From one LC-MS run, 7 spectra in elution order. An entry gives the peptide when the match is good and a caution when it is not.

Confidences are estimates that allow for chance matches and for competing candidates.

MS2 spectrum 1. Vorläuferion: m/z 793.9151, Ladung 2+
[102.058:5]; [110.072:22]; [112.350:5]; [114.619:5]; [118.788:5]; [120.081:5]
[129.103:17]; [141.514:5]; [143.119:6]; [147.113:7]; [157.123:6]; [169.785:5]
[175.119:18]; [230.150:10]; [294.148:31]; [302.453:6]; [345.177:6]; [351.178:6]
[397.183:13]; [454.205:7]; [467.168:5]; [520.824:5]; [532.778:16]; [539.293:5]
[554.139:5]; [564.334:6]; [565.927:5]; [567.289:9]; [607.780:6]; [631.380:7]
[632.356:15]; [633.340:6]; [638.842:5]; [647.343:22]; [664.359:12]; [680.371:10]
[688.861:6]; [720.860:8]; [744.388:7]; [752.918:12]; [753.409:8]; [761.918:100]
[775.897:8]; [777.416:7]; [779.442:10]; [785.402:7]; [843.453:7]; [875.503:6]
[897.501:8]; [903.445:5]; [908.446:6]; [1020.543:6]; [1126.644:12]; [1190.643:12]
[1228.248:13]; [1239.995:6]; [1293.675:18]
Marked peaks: 110.072 [H immonium]; 129.103 [y_1-H2O]; 147.113 [y_1]; 230.150 [y_2-CH4SO]; 294.148 [y_2]; 345.177 [y_3-CH4SO]; 397.183 [b_4]; 454.205 [b_5]; 539.293 [a_6]; 567.289 [b_6]; 632.356 [y_11-CH4SO++]; 647.343 [b_12++]; 664.359 [y_11++]; 680.371 [b_7]; 720.860 [b_13++]; 744.388 [y_6-CH4SO]; 761.918 [prec-CH4SO++]; 779.442 [b_8]; 785.402 [prec-NH3++]; 843.453 [y_7-CH4SO]; 1020.543 [y_8]; 1126.644 [y_10-CH4SO]; 1190.643 [y_10]; 1293.675 [b_12]
Candidate: TGTHGLLVK[Methyl]QEDM[Oxidation]K
ID confidence: fair, 65%
Lower-ranked matches: TGTHGLLVKQE[Methyl]DM[Oxidation]K, speculative, 15%; TGTHGLLVKQED[Methyl]M[Oxidation]K, speculative, 10%
The doubt is over which residue is modified.

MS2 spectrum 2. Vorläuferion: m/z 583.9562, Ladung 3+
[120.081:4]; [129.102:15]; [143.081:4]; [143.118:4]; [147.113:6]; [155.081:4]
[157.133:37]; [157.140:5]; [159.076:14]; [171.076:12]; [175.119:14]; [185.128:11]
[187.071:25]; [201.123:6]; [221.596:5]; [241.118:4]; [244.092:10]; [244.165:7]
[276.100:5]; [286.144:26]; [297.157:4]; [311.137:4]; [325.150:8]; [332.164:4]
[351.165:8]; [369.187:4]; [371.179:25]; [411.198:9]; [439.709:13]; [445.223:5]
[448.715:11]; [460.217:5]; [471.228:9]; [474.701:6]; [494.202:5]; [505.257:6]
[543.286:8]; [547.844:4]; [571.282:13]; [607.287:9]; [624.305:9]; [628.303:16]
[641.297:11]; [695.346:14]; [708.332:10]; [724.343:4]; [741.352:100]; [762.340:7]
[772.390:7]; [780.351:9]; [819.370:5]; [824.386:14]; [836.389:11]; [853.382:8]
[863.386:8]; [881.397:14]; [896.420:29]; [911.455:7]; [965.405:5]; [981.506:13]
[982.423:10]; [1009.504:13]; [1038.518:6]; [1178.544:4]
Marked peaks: 143.081 [int P[Oxidation]G-CO]; 155.081 [int GP]; 159.076 [int TG]; 171.076 [int P[Oxidation]G]; 175.119 [y_1]; 187.071 [int GE]; 286.144 [y_5++]; 325.150 [int GPP[Oxidation]G]; 371.179 [y_7++]; 411.198 [b_9-H2O++]; 439.709 [b_10-H2O++]; 448.715 [b_10++]; 471.228 [b_5]; 505.257 [b_11++]; 571.282 [y_5]; 628.303 [y_6]; 641.297 [b_7]; 695.346 [b_15++]; 724.343 [y_15-H2O++]; 741.352 [y_7]; 896.420 [b_10]; 911.455 [y_9]; 981.506 [a_11]; 1009.504 [b_11]
Candidate: GARGEP[Oxidation]GPTGLP[Oxidation]GPP[Oxidation]GER
ID confidence: fair, 70%
Lower-ranked matches: none in contention

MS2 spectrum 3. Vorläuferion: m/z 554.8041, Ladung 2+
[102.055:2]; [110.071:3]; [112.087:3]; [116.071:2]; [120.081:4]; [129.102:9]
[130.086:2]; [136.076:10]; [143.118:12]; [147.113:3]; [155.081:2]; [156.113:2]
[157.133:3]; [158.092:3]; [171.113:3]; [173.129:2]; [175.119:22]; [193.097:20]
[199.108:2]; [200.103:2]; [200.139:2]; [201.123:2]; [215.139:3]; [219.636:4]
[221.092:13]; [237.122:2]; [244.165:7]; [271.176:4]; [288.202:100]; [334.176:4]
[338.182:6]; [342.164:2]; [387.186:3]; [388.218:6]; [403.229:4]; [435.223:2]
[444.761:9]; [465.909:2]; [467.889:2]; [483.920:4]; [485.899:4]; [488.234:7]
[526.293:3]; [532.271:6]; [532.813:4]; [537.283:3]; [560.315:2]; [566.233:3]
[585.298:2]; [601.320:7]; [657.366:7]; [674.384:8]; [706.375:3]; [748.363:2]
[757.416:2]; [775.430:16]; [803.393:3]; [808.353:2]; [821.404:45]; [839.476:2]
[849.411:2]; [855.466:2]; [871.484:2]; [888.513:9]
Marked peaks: 102.055 [E immonium]; 112.087 [R-NH3 immonium]; 136.076 [Y immonium]; 158.092 [y_1-NH3]; 175.119 [y_1]; 193.097 [a_2]; 215.139 [int LT]; 221.092 [b_2]; 244.165 [int TK[Methyl]]; 271.176 [y_2-NH3]; 288.202 [y_2]; 334.176 [b_3]; 387.186 [int K[Methyl]ED]; 388.218 [y_6++]; 403.229 [y_3]; 435.223 [b_4]; 444.761 [y_7++]; 488.234 [int TK[Methyl]ED]; 526.293 [y_8++]; 532.271 [y_4]; 674.384 [y_5]; 706.375 [b_6]; 757.416 [y_6-H2O]; 775.430 [y_6]; 803.393 [b_7-H2O]; 821.404 [b_7]; 871.484 [y_7-NH3]; 888.513 [y_7]
Candidate: GYLTK[Methyl]EDLR
ID confidence: good, 90%
Lower-ranked matches: none in contention
Formula: C49H81N13O16; Error: +1.1 ppm; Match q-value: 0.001

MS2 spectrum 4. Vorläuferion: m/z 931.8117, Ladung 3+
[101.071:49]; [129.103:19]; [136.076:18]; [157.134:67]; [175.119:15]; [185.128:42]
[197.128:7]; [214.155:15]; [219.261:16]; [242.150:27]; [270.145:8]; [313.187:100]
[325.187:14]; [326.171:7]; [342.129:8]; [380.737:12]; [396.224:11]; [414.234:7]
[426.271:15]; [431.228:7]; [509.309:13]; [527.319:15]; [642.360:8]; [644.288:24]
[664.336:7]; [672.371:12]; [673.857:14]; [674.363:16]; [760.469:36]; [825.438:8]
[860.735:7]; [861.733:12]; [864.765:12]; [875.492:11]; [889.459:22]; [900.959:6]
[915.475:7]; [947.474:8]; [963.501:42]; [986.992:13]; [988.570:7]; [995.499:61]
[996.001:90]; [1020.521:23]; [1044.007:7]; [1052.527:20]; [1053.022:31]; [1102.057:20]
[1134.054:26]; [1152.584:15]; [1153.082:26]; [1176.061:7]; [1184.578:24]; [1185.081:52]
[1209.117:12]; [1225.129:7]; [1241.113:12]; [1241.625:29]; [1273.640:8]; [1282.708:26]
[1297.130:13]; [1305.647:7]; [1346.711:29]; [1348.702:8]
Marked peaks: 101.071 [Q immonium]; 136.076 [Y immonium]; 157.134 [a_2]; 175.119 [y_1]; 185.128 [b_2]; 214.155 [int IQ-CO]; 242.150 [int IQ]; 313.187 [b_3]; 342.129 [int PDE]; 380.737 [y_7++]; 426.271 [b_4]; 509.309 [b_5-H2O]; 527.319 [b_5]; 644.288 [int PDESSK]; 672.371 [b_6-H2O]; 673.857 [y_12++]; 674.363 [y_12++ isotope]; 760.469 [y_7]; 875.492 [y_8]; 889.459 [y_16++]; 963.501 [y_18-CH4SO++]; 986.992 [y_18-NH3++]; 988.570 [y_9]; 995.499 [y_18++]; 996.001 [y_18++ isotope]; 1020.521 [y_19-CH4SO++]; 1052.527 [y_19++]; 1053.022 [y_19++ isotope]; 1102.057 [y_20-CH4SO++]; 1134.054 [y_20++]; 1152.584 [y_21-CH4SO++]; 1153.082 [y_21-CH4SO++ isotope]; 1176.061 [y_21-NH3++]; 1184.578 [y_21++]; 1185.081 [y_21++ isotope]; 1209.117 [y_22-CH4SO++]; 1241.113 [y_22++]; 1241.625 [y_22++ isotope]; 1282.708 [y_12-CH4SO]; 1346.711 [y_12]
Candidate: AIQLTYNPDESSKPNM[Oxidation]IDAATLK[Methyl]SR
ID confidence: fair, 70%
Lower-ranked matches: AIQLTYNPDESSKP[Oxidation]NMIDAATLK[Methyl]SR, speculative, 15%
The doubt is over which residue is modified.

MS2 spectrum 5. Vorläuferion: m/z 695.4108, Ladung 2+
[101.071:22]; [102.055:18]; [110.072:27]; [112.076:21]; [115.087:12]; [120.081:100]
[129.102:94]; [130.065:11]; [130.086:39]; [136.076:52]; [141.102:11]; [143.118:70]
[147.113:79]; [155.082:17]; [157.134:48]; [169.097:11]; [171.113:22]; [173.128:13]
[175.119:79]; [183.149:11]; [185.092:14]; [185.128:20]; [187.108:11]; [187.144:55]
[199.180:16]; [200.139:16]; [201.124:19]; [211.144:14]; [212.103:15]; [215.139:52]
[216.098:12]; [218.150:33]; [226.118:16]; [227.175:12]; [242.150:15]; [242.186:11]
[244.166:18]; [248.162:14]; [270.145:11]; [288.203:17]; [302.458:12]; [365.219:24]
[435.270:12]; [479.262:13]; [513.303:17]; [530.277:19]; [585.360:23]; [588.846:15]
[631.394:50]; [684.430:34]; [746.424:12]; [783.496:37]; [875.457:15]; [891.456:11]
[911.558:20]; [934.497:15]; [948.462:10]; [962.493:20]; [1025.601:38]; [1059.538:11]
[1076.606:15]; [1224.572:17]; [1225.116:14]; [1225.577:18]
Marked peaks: 101.071 [Q immonium]; 102.055 [E immonium]; 120.081 [F immonium]; 129.102 [y_1-H2O]; 130.086 [y_1-NH3]; 147.113 [y_1]; 187.144 [a_2]; 200.139 [y_2-H2O]; 201.124 [y_2-NH3]; 215.139 [b_2]; 218.150 [y_2]; 365.219 [y_3]; 479.262 [y_4]; 513.303 [b_9++]; 585.360 [b_5]; 684.430 [b_6]; 783.496 [b_7]; 911.558 [b_8]; 934.497 [y_8]; 1025.601 [b_9]; 1076.606 [y_9]
Candidate: TLVK[Methyl]EVVQNFAK
ID confidence: good, 90%
Lower-ranked matches: none in contention
Formula: C64H108N16O18; Error: +3.1 ppm; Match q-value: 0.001

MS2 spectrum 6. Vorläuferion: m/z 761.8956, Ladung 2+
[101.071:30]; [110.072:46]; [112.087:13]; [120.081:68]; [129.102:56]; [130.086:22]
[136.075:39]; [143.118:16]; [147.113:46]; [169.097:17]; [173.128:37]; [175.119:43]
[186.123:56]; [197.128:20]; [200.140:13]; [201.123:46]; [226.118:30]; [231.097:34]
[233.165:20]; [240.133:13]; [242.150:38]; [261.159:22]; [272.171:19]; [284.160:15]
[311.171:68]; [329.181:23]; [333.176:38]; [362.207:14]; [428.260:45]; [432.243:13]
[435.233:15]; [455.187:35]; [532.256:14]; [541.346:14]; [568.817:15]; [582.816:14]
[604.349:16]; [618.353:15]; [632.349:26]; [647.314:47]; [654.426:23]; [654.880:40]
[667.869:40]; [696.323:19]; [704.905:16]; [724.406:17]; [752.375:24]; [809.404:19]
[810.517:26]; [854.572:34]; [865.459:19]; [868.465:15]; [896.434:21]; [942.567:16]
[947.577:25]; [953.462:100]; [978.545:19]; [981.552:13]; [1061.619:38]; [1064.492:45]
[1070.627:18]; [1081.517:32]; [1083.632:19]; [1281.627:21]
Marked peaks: 101.071 [a_2]; 129.102 [y_1-H2O]; 130.086 [y_1-NH3]; 147.113 [y_1]; 242.150 [b_3]; 311.171 [b_4-H2O]; 329.181 [b_4]; 333.176 [y_3]; 432.243 [y_4]; 532.256 [y_10-H2O++]; 696.323 [y_6]; 809.404 [y_7]; 896.434 [y_8]; 953.462 [y_9]; 1064.492 [y_10-NH3]; 1081.517 [y_10]; 1281.627 [y_12]
Candidate: GALSLQGSIM[Dioxidation]TVGEK
ID confidence: good, 90%
Lower-ranked matches: none in contention
Formula: C63H111N17O24S; Error: +3.8 ppm; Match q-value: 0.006

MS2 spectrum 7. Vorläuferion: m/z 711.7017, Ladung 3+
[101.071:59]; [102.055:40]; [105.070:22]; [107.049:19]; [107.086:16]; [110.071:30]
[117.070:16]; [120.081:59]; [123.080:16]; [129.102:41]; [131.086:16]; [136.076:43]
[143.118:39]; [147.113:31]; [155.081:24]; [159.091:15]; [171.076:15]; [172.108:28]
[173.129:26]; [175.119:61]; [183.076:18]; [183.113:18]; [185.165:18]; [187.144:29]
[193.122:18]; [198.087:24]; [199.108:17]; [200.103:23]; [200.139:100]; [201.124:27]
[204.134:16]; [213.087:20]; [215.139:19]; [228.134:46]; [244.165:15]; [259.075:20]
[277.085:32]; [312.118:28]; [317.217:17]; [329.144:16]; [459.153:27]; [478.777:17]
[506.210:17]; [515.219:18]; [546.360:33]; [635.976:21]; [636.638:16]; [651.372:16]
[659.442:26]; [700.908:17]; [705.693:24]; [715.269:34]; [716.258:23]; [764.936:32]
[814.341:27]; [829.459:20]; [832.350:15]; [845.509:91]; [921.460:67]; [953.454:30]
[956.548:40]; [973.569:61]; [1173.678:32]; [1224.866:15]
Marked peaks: 101.071 [a_1]; 102.055 [E immonium]; 129.102 [y_1-H2O]; 147.113 [y_1]; 172.108 [a_2]; 173.129 [int SI-CO]; 183.076 [b_2-NH3]; 183.113 [int SI-H2O]; 200.103 [b_2]; 200.139 [int VQ-CO]; 201.124 [int SI]; 204.134 [y_2]; 228.134 [int VQ]; 259.075 [int EM[Oxidation]-H2O]; 277.085 [int EM[Oxidation]]; 312.118 [b_3-NH3]; 317.217 [y_3]; 329.144 [b_3]; 459.153 [b_4-NH3]; 478.777 [y_9-NH3++]; 546.360 [y_5]; 651.372 [y_12++]; 659.442 [y_6]; 700.908 [y_13++]; 705.693 [prec-H2O+++]; 715.269 [b_7-H2O]; 716.258 [b_7-NH3]; 764.936 [y_15++]; 814.341 [b_8-H2O]; 829.459 [y_16++]; 832.350 [b_8]; 845.509 [y_8]; 956.548 [y_9-NH3]; 973.569 [y_9]; 1173.678 [y_11]
Candidate: QAEM[Oxidation]EGAVQSIQGELSK[Methyl]LGK
ID confidence: good, 90%
Lower-ranked matches: none in contention
Formula: C89H153N25O33S; Error: +2.3 ppm; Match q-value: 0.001

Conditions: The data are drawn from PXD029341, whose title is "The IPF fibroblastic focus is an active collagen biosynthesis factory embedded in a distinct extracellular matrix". The sample analysed here came from Homo sapiens. Laser capture microdissected tissue, trypsin digestion, peptides eluted in 30% acetonitrile and desalted; UltiMate 3000 RSLC coupled to Q Exactive HF, label-free. The sample: material: lung tissue, laser capture microdissected; clinical group: non-fibrotic control. Proteolysis: trypsin. Measured on Q Exactive HF (HCD).